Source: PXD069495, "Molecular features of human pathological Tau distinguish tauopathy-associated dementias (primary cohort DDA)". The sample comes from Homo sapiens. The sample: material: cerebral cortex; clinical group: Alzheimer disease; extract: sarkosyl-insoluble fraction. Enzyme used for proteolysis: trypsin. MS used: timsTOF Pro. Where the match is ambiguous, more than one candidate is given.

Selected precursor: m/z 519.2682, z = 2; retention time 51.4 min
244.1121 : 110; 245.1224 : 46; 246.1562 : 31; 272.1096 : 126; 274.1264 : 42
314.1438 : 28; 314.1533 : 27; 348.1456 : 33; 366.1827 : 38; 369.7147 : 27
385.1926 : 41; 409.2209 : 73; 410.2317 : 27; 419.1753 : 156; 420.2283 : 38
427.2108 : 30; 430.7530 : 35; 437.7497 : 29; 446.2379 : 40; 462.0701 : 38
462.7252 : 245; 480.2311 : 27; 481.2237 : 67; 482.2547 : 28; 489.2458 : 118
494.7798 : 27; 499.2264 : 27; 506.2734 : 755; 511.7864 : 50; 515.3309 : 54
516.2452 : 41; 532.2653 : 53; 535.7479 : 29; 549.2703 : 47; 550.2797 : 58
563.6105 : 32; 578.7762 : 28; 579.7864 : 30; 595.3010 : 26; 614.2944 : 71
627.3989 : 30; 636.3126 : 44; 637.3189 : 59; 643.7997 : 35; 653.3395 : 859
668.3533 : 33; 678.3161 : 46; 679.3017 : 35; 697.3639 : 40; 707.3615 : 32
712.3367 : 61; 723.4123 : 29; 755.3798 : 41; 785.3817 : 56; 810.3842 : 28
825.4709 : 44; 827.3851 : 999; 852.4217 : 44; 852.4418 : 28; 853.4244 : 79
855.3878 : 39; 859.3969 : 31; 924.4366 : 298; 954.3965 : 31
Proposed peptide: IPC(+71.04)FPYAR, probability 0.99
Elemental formula: C49H72N12O11S | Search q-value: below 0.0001 | Observed mass: 1036.522 Da | Termini: one end was not made by the enzyme
Peak assignments:
- internal-PC(+71.04)-CO, 244.1121
- y4-NH3++, 245.1224
- y2+, 246.1562
- internal-PC(+71.04), 272.1096
- b3+, 385.1926
- y3+, 409.2209
- internal-PC(+71.04)F, 419.1753
- y7++, 462.7252
- y4-NH3+, 489.2458
- y4+, 506.2734
- b4+, 532.2653
- y5-NH3+, 636.3126
- y5+, 653.3395
- y6+, 827.3851
- y7+, 924.4366